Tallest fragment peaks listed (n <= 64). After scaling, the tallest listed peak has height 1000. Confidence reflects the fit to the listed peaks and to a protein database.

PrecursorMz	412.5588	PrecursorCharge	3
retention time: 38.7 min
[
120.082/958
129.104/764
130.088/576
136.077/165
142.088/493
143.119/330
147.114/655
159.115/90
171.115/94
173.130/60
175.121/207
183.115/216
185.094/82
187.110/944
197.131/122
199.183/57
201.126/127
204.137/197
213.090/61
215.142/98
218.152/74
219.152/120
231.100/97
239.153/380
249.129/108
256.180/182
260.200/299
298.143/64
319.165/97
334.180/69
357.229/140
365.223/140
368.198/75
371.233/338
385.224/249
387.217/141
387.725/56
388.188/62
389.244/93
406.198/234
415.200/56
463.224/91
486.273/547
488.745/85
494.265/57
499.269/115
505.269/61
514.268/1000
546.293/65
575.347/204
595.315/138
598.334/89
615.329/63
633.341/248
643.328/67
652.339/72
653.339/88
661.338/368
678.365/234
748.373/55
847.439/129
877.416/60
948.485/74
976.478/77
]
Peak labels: {"y1": 147.114, "y2": 260.200, "y3": 389.244, "y4": 575.347, "b2": 256.180, "b3": 385.224, "b4": 514.268, "b5": 661.338, "b6": 847.439, "b7": 976.478, "b7(2+)": 488.745, "y1-18": 129.104, "y1-17": 130.088, "y3-18": 371.233, "b2-17": 239.153, "b3-17": 368.198, "b5-18": 643.328, "a3": 357.229, "a4": 486.273, "a5": 633.341, "a7": 948.485, "internal-FK[Carboxymethyl]": 334.180, "internal-REE": 415.200, "internal-EFK[Carboxymethyl]": 463.224, "imm. F": 120.082}
Likeliest peptide: VREEFK[Carboxymethyl]ELK 0.75
Measured neutral mass: 1234.655 Da

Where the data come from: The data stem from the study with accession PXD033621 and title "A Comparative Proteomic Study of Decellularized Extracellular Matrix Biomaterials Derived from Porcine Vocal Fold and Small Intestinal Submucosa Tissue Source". The biological material was derived from Sus scrofa. Peptides were generated by digestion with trypsin. Instrument: Orbitrap Fusion.